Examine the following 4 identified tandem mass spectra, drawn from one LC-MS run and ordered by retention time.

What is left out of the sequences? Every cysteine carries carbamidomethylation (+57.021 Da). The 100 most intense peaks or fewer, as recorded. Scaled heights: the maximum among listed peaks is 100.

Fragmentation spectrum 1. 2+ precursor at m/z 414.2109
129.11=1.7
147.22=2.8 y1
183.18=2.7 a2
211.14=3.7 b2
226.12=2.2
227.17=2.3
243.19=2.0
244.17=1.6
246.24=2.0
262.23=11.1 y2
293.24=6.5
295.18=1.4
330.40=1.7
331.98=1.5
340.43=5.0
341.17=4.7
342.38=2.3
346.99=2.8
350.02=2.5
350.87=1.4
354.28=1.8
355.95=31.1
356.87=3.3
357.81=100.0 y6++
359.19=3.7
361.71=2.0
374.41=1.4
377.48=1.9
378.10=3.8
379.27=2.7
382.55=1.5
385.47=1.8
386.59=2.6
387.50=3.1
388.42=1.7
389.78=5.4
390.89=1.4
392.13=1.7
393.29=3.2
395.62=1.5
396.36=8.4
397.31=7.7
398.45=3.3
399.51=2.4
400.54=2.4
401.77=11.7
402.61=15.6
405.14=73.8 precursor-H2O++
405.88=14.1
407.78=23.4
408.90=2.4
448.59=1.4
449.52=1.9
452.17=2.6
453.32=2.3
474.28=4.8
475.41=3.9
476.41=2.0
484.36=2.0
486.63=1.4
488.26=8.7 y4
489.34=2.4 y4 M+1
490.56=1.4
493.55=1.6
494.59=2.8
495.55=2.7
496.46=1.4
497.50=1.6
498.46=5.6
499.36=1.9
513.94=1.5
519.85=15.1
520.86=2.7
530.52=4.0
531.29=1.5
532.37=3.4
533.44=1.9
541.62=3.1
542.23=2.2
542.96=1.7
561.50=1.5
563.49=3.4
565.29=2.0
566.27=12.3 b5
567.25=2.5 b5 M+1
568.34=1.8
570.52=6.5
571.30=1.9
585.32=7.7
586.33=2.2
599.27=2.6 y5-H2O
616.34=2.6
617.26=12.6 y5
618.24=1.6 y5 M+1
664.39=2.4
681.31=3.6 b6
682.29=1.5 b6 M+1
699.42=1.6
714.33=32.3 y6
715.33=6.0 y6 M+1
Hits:
* IPEPEDK - high, 95%

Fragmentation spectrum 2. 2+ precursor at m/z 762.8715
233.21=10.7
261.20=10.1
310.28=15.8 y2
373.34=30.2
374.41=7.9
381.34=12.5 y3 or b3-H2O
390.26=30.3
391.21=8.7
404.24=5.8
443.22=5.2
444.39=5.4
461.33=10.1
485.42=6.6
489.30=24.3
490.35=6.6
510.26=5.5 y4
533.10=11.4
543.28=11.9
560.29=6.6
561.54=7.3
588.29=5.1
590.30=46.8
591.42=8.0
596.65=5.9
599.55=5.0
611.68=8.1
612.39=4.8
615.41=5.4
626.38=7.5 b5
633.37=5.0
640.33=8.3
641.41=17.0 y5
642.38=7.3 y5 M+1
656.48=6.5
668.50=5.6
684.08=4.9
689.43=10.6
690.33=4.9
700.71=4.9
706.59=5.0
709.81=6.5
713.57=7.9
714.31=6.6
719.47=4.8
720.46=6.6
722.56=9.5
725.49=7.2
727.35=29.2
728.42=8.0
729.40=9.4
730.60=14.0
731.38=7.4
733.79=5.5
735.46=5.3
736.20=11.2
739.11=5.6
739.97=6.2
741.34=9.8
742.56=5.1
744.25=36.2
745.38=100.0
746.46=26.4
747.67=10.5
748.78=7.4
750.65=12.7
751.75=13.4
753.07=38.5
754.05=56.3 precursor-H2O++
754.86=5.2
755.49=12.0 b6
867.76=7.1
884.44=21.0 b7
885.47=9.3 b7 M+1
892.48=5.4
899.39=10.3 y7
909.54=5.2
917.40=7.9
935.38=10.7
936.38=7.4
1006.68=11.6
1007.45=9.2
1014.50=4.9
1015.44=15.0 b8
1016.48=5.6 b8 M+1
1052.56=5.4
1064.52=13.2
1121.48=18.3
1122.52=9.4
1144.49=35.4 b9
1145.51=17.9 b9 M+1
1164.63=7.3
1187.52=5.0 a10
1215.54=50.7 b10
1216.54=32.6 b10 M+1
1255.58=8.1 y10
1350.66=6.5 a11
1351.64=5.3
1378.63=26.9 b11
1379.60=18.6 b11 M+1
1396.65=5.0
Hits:
* IRELNEEMEAYK - very high, 99%

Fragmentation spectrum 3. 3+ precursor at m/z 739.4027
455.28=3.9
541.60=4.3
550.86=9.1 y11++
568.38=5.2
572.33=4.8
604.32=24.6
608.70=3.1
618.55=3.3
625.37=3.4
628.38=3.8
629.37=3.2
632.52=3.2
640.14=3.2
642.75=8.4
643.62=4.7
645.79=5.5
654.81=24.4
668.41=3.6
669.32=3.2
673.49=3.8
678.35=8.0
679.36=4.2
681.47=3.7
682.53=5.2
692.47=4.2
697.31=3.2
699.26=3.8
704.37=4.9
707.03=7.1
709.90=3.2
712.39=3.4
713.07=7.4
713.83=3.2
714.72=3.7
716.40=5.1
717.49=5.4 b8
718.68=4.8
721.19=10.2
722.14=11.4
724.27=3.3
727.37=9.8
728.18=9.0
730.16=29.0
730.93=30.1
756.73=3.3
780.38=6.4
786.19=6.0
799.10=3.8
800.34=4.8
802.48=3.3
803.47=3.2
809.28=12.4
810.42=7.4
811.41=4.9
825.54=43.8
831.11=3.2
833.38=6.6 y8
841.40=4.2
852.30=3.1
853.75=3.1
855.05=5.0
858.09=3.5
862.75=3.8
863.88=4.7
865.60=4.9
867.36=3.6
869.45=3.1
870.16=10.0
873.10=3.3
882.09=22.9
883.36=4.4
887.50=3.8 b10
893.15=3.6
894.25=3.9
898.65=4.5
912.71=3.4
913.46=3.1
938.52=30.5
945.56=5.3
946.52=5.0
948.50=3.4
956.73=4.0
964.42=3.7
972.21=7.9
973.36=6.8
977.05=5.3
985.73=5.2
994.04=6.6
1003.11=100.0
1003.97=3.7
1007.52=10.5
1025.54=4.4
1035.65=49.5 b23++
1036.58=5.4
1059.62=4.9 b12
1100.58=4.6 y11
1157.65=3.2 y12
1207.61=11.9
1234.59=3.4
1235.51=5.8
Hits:
* MSGTIGVAAVTAGPGLTNTVTAVK - high, 90%

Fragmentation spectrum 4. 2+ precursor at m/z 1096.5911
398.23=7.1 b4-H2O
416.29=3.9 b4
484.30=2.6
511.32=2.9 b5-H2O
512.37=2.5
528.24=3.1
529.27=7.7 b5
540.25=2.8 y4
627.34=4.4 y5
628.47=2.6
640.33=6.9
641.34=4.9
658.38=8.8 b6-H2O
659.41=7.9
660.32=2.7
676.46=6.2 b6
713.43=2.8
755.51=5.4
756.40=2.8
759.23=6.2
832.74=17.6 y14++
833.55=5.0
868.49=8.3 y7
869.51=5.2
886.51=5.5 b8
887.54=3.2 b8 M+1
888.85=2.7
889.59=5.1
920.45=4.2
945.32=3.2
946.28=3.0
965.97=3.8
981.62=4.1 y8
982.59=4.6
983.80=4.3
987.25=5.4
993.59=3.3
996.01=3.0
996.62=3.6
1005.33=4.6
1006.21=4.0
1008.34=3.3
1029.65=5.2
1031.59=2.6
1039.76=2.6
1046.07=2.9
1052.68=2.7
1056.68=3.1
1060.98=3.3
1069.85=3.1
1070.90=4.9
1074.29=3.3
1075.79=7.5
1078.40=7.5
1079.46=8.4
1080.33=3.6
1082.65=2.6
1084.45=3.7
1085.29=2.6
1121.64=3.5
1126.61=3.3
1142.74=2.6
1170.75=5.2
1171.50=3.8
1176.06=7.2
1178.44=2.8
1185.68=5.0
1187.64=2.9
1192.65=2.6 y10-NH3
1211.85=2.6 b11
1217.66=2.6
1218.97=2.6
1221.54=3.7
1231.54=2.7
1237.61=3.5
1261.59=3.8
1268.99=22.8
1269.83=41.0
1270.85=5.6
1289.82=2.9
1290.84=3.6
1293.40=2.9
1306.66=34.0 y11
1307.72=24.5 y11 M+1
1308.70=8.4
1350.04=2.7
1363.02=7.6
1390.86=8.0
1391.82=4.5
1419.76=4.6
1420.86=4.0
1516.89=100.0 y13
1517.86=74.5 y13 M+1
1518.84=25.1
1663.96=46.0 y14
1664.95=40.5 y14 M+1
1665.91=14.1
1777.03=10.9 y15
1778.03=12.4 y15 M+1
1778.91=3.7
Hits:
* NSTIIFPLPIDLLQSFMSR - very high, 99%

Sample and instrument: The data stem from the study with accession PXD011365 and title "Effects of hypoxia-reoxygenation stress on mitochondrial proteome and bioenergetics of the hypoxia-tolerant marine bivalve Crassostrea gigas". The sample under study is from Magallana gigas. The sample: material: gill mitochondria; extract: phosphoprotein-enriched mitochondrial proteins. The digestion used trypsin. Peptides were fragmented with CID. The fragment scans are low resolution (about ±0.5 m/z).